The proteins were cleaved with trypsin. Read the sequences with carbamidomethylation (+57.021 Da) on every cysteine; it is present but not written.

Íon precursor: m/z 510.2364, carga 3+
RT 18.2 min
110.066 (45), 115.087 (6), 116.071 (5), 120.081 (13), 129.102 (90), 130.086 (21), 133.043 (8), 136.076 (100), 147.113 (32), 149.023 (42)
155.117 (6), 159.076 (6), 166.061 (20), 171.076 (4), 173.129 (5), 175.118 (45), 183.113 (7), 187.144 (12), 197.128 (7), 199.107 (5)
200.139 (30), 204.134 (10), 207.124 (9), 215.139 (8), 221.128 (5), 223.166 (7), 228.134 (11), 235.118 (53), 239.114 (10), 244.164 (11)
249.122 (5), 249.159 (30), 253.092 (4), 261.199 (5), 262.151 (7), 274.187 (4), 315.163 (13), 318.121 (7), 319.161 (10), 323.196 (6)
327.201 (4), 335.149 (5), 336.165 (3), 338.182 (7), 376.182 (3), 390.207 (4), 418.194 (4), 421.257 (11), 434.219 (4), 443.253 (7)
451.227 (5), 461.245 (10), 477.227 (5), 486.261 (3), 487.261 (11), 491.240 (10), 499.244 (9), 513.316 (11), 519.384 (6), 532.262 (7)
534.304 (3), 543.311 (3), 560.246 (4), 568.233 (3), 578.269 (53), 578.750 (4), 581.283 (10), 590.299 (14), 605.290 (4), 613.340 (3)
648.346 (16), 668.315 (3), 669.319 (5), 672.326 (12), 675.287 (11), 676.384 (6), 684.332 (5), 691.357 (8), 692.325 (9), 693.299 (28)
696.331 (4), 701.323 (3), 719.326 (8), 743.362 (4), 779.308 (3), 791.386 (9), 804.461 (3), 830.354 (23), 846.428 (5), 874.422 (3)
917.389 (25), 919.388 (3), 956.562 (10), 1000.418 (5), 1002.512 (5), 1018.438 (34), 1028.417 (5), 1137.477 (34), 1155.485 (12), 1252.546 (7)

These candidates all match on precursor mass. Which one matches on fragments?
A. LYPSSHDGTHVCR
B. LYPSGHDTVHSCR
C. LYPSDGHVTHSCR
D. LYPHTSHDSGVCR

Selected: D, LYPHTSHDSGVCR. b and y ions that find a matching peak: 7 for A, 5 for B, 6 for C and 11 for D.

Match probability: 99%
Peak labels: 136.076 is imm. Y, 578.269 is y5, 175.118 is y1, 1137.477 is y10-H2O, 1018.438 is y9, 249.159 is a2, 693.299 is y6, 917.389 is y8, 830.354 is y7, 1155.485 is y10, 675.287 is y6-H2O, 491.240 is y4, 133.043 is imm. C(cam), 1252.546 is y11, 318.121 is y2-NH3, 1000.418 is y9-H2O, 335.149 is y2, 434.219 is y3, 336.165 is int PHT